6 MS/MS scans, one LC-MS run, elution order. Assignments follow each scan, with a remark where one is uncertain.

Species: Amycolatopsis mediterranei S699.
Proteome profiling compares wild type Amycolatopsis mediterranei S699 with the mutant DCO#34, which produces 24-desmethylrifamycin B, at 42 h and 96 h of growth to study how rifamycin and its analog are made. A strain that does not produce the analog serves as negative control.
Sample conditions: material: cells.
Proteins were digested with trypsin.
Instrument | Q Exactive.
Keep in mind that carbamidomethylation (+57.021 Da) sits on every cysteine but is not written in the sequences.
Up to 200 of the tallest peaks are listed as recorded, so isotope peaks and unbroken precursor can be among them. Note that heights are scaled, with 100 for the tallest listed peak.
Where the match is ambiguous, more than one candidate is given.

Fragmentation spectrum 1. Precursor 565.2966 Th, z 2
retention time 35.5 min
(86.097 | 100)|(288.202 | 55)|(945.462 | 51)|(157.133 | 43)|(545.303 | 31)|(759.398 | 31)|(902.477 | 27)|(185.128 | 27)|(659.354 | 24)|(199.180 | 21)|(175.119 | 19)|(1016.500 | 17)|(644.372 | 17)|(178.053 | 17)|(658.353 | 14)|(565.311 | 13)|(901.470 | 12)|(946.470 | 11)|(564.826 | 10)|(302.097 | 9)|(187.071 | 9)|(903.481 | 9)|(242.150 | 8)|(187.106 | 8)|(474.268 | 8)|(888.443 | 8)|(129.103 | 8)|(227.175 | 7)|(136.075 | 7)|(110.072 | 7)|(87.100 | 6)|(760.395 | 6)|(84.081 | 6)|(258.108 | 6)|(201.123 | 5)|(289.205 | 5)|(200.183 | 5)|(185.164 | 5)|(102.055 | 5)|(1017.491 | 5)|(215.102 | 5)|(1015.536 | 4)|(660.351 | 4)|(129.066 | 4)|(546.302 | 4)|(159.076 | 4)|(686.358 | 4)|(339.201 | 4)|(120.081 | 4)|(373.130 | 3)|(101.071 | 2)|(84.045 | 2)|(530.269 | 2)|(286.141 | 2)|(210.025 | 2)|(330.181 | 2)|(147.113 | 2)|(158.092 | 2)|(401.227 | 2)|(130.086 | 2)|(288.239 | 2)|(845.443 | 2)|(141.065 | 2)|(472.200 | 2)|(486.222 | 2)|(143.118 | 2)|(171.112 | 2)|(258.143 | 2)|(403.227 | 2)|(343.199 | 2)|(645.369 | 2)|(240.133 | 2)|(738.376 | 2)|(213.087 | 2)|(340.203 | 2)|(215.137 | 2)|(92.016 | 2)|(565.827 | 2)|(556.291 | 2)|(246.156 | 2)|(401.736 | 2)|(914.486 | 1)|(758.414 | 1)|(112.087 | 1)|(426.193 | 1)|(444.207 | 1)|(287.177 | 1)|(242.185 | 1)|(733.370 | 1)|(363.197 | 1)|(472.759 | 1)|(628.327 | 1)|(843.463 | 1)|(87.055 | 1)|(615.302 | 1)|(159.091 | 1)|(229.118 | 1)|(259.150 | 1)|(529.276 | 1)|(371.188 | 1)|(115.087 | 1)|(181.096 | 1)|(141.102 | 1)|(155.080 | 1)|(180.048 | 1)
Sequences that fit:
  LAGEDVAADIR (confidence 99%)
Annotation: 84.05 = imm. E-H2O; 86.10 = imm. L/I; 87.10 = imm. L/I+i; 101.07 = int(AG-CO); 102.06 = imm. E; 112.09 = imm. R-NH3; 129.07 = int(AG); 143.12 = int(VA-CO); 157.13 = a2; 158.09 = y1-NH3; 159.08 = int(GE-CO); 171.11 = int(VA); 175.12 = y1; 185.13 = b2; 187.07 = int(GE); 187.11 = int(DV-CO); 201.12 = int(DI-CO); 215.10 = int(DV); 229.12 = int(DI); 242.15 = b3; 258.11 = int(AGE); 286.14 = int(DVA); 288.20 = y2; 289.21 = y2+i; 302.10 = int(GED); 343.20 = a4; 371.19 = b4; 403.23 = y3; 474.27 = y4; 486.22 = b5; 545.30 = y5; 546.30 = y5+i; 556.29 = precursor-H2O^2; 644.37 = y6; 645.37 = y6+i; 759.40 = y7; 760.40 = y7+i; 888.44 = y8; 945.46 = y9; 946.47 = y9+i; 1016.50 = y10

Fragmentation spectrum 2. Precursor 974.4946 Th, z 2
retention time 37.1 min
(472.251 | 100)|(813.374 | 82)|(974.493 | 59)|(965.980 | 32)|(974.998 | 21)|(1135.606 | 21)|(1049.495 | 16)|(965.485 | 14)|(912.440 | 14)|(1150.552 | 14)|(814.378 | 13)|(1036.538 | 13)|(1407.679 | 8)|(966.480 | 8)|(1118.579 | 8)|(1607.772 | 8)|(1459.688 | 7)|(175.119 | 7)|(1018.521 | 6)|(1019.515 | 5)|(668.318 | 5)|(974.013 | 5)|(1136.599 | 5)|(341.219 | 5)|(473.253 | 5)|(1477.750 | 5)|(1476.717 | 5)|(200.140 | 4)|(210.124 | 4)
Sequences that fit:
  QVIAESGLTHVPEDPAER (confidence 90%)
Annotation: 175.12 = y1; 200.14 = a2; 210.12 = b2-H2O; 341.22 = b3; 472.25 = y4; 473.25 = y4+i; 668.32 = b7-NH3; 813.37 = y7; 814.38 = y7+i; 912.44 = y8; 965.49 = precursor-H2O^2; 965.98 = precursor-NH3^2; 966.48 = precursor-NH3^2+i; 974.49 = precursor^2; 975.00 = precursor^2+i; 1018.52 = b10-H2O; 1036.54 = b10; 1049.50 = y9; 1118.58 = b11-NH3; 1135.61 = b11; 1150.55 = y10; 1407.68 = y13; 1459.69 = b14-NH3; 1476.72 = b14; 1607.77 = y15

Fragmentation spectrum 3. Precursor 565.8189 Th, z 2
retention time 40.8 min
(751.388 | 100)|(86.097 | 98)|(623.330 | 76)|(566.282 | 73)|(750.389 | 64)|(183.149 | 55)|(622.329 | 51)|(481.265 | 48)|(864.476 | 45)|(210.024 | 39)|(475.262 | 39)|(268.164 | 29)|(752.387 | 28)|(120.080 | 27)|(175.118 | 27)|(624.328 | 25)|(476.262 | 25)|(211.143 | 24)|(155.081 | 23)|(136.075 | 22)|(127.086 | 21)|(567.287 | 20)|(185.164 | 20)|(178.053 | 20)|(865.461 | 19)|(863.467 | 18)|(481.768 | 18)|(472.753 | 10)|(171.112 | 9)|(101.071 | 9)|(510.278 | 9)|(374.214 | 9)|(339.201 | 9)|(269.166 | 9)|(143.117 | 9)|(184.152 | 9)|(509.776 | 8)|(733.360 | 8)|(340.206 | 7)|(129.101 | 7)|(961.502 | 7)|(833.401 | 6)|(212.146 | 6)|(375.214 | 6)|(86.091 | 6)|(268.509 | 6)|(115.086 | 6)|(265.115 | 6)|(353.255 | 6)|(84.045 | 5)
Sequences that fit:
  LGPLQFTQAR (confidence 99%)
Annotation: 84.05 = imm. Q-NH3; 86.10 = imm. L/I; 101.07 = imm. Q; 120.08 = imm. F; 143.12 = a2; 171.11 = b2; 175.12 = y1; 268.16 = b3; 269.17 = b3+i; 339.20 = int(PLQ); 374.21 = y3; 475.26 = y4; 476.26 = y4+i; 622.33 = y5; 733.36 = y6-NH3; 750.39 = y6; 863.47 = y7

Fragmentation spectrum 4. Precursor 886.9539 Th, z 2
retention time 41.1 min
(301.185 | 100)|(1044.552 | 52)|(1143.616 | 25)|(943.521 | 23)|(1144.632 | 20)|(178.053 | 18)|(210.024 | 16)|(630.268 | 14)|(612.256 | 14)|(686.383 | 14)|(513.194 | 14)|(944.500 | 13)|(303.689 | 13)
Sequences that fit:
  GESAADVVTGTVAASGVPGK (confidence 90%)
Annotation: 301.19 = y3; 513.19 = b6-H2O; 612.26 = b7-H2O; 630.27 = b7; 686.38 = y8; 943.52 = y11; 1044.55 = y12; 1143.62 = y13

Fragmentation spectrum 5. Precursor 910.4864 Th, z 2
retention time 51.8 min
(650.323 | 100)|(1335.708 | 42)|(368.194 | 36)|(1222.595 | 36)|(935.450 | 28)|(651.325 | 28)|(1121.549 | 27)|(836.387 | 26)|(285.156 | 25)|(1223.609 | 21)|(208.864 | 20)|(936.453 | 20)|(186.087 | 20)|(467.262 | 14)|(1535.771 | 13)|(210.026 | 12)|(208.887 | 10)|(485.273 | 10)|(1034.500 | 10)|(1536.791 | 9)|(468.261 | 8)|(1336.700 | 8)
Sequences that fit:
  NAVTVLTSVVADPTGYGR (confidence 90%)
Annotation: 186.09 = b2; 285.16 = b3; 368.19 = b4-H2O; 467.26 = b5-H2O; 485.27 = b5; 650.32 = y6; 651.33 = y6+i; 836.39 = y8; 935.45 = y9; 936.45 = y9+i; 1121.55 = y11; 1222.60 = y12; 1223.61 = y12+i; 1335.71 = y13; 1336.70 = y13+i; 1535.77 = y15

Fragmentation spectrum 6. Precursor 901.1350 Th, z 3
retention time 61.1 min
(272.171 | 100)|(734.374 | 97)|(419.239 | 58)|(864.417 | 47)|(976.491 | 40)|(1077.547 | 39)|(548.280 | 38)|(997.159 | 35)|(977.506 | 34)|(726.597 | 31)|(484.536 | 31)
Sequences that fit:
  AGIFQGVEPAAAEALAQTLESVEFPR (confidence 60%)
  anything else (confidence 40%)
Annotation: 272.17 = y2; 419.24 = y3; 548.28 = y4; 734.37 = y6; 976.49 = y8; 1077.55 = y9